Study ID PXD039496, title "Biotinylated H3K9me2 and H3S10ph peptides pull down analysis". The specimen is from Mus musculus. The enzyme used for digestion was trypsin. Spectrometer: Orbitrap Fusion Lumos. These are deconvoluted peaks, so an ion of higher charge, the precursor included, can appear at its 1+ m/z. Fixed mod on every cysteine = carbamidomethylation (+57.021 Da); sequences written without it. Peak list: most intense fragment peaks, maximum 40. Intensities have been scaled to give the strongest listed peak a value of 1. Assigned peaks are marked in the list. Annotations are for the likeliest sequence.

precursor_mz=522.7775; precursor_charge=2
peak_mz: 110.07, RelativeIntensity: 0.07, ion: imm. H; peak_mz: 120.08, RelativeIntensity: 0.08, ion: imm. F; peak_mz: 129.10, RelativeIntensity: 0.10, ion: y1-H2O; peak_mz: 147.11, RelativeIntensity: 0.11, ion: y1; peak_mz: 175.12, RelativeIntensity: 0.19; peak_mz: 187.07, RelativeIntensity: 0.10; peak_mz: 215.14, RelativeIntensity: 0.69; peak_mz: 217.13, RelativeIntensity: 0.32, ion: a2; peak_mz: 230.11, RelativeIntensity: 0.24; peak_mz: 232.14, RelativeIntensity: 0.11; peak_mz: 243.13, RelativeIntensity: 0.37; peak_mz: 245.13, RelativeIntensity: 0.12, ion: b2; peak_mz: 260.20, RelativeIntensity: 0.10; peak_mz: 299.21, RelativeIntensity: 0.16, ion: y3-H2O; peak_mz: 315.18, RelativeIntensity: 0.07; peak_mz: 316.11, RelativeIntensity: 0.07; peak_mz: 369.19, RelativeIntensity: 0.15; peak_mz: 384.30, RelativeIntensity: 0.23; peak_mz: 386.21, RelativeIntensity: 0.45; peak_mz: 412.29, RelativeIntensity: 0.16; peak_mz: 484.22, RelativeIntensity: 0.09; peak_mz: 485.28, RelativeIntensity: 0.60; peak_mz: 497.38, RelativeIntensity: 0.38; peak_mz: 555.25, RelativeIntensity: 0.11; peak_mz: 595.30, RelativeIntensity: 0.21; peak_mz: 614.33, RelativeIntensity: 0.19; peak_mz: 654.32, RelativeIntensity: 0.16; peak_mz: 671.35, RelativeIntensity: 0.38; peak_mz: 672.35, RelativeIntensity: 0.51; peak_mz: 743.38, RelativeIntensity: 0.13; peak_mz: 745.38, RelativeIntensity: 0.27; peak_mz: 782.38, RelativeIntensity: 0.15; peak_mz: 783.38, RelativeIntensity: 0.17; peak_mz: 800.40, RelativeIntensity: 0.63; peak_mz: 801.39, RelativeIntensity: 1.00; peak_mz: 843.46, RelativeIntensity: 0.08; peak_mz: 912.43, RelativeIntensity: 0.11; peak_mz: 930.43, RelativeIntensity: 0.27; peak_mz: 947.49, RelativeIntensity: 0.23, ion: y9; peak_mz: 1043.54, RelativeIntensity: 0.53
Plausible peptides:
* PFSSTHAAVK (prob. 35%)
Observed mass: 1043.540 Da